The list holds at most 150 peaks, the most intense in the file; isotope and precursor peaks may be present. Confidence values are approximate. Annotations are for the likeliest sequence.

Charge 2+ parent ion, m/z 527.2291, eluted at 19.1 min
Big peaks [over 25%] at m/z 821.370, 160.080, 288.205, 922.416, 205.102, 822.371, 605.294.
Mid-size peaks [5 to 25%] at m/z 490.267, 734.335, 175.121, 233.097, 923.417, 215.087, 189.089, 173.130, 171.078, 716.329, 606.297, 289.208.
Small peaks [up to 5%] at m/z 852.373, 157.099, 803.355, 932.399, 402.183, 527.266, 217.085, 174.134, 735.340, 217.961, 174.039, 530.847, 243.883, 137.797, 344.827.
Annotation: 821.370: y7; 288.205: y2; 922.416: y8; 205.102: a2; 822.371: y7 isotope; 605.294: y5; 490.267: y4; 734.335: y6; 175.121: y1; 233.097: b2; 923.417: y8 isotope; 215.087: b2-H2O; 189.089: internal TS; 171.078: internal TS-H2O; 716.329: y6-H2O; 606.297: y5 isotope; 289.208: y2 isotope; 803.355: y7-H2O; 402.183: y7-H2O++; 217.085: internal SE; 735.340: y6 isotope
Assignment: MTSEDSDLR (confidence 99%)
Calculated mass: 1052.4444 Da
Error: -0.8 ppm
Protein match: Trafficking protein particle complex subunit 8 (LOC113496471, A0A7E5VT83)
Protein's organism: Trichoplusia ni
Neutral mass: 1052.444 Da

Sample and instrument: This one is from Trichoplusia ni. Experimental condition: strain: High Five cells; material: purified recombinant human UBR4/KCMF1/CALM1 complex with copurified insect proteins; extract: HisTrap affinity and size-exclusion purification. Digestion protease: trypsin. Note that the data were acquired on Orbitrap Exploris 480 with HCD fragmentation.